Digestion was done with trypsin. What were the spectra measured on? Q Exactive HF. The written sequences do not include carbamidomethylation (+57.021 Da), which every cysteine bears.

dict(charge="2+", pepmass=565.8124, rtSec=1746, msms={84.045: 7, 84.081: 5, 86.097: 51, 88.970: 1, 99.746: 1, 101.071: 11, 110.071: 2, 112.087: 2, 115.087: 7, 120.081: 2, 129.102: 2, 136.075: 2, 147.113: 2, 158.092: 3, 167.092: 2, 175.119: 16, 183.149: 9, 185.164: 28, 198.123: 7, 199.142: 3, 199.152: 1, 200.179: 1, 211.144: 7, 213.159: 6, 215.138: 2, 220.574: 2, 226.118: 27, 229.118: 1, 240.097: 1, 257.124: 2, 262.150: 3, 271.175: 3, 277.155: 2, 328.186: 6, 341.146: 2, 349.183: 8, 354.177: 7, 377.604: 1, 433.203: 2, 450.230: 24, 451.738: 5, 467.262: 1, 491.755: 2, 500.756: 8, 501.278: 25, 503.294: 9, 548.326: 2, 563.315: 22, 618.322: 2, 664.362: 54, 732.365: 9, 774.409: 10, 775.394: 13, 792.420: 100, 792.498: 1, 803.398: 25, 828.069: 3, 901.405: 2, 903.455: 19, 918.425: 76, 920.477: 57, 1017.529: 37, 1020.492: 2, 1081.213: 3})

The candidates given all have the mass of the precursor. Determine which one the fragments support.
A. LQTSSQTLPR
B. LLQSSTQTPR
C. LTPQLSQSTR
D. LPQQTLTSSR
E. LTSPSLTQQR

D, that is, LPQQTLTSSR.

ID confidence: high, 99%
Explained peaks: imm Q-17 84.05, imm L/I 86.10, imm Q 101.07, imm R-17 112.09, y1-17 158.09, y1 175.12, a2 183.15, internal PQ-28 198.12, b2 211.14, internal TL 215.14, internal PQ 226.12, internal QQ 257.12, y2 262.15, y3 349.18, internal PQQ 354.18, y4-17 433.20, y4 450.23, y8-18(2+) 451.74, b4 467.26, y9-17(2+) 500.76, y5 563.32, y6 664.36, y7-18 774.41, y7-17 775.39, y7 792.42, y8-17 903.46, y8 920.48, y9 1017.53
Looks chimeric with: VIDANDQISR, charge 2, m/z 565.79; its peaks: b2 213.16, b3 328.19, y4 503.29, y5 618.32, y6 732.37, y7 803.40, y8 918.43